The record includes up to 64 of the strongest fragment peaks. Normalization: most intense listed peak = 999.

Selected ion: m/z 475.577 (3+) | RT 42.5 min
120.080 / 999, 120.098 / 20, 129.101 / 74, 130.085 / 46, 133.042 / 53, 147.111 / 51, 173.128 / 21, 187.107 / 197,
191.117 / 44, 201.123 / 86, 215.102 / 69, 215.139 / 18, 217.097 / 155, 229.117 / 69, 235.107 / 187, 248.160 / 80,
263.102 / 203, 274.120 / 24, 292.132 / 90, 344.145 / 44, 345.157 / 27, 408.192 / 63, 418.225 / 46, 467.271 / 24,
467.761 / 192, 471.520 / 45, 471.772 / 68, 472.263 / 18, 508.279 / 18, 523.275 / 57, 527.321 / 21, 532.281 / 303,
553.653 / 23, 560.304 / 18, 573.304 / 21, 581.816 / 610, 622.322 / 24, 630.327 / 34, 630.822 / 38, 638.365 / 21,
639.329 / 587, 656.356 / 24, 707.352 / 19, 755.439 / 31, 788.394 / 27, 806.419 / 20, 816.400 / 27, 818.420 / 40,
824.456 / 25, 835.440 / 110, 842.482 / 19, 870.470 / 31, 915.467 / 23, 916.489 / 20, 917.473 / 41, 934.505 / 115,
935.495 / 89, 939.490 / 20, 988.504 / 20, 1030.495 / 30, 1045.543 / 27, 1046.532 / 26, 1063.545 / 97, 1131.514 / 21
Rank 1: FDVEVGRTIC[Carbamidomethyl]TK, probability 0.99
Molecular formula: C61H101N17O20S | Monoisotopic mass: 1423.7129 Da | Intensity explained: 81% | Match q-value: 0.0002 | Order not shown by the fragments: G6-R7, T8-I9
Labelled peaks: 120.080: imm. F; 129.101: y1-H2O; 130.085: y1-NH3; 133.042: imm. C(cam); 147.111: y1; 187.107: int. DV-CO; 201.123: int. VE-CO; 215.102: int. DV; 215.139: int. TI; 229.117: int. VE; 235.107: a2; 248.160: y2; 263.102: b2; 274.120: int. IC[Carbamidomethyl]; 344.145: int. DVE; 408.192: y3; 418.225: y7(2+); 467.761: y8(2+); 523.275: y9-H2O(2+); 532.281: y9(2+); 573.304: y10-NH3(2+); 581.816: y10(2+); 622.322: y5; 630.327: y11-H2O(2+); 630.822: y11-NH3(2+); 639.329: y11(2+); 818.420: y7-NH3; 835.440: y7; 934.505: y8; 1045.543: y9-H2O; 1046.532: y9-NH3; 1063.545: y9

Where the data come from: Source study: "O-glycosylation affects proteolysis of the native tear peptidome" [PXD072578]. The sample was prepared from Homo sapiens. Sample details: material: tear fluid; extract: endogenous peptides (10 kDa filtrate). The analysis was done without digesting the sample with a protease. Fragment spectra were generated by HCD and measured on Orbitrap Eclipse.